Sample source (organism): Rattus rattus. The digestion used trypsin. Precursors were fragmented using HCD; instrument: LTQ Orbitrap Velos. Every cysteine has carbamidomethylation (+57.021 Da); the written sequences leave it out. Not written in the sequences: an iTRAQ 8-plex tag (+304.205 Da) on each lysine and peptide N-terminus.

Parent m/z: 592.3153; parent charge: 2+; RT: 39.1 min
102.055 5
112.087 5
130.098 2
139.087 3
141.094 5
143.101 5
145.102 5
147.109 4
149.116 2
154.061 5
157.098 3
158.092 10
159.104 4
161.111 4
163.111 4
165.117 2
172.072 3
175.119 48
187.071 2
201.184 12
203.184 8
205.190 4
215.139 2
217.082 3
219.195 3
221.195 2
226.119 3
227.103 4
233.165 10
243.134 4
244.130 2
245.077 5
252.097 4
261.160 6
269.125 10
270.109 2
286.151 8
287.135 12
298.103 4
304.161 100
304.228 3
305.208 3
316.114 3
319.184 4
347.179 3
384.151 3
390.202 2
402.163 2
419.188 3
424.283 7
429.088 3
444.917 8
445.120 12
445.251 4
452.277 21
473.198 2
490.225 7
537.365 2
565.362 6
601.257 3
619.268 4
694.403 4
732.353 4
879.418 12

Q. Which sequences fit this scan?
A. FLEADER (0.99)

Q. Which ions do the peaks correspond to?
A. 102.06 imm(E), 112.09 imm(R-NH3), 158.09 y1-NH3, 175.12 y1, 187.07 int AD, 215.14 int LE-CO, 217.08 int DE-CO, 243.13 int LE, 245.08 int DE, 286.15 y2-H2O, 287.14 y2-NH3, 298.10 int EAD-H2O, 304.16 y2, 305.21 intact tag, 316.11 int EAD, 402.16 y3-NH3, 419.19 y3, 424.28 a1, 452.28 b1, 473.20 y4-NH3, 490.23 y4, 537.37 a2, 565.36 b2, 601.26 y5-H2O, 619.27 y5, 694.40 b3, 732.35 y6

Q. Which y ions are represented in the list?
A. y1, y2, y3, y4, y5 and y6.

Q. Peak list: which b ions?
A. b1, b2 and b3.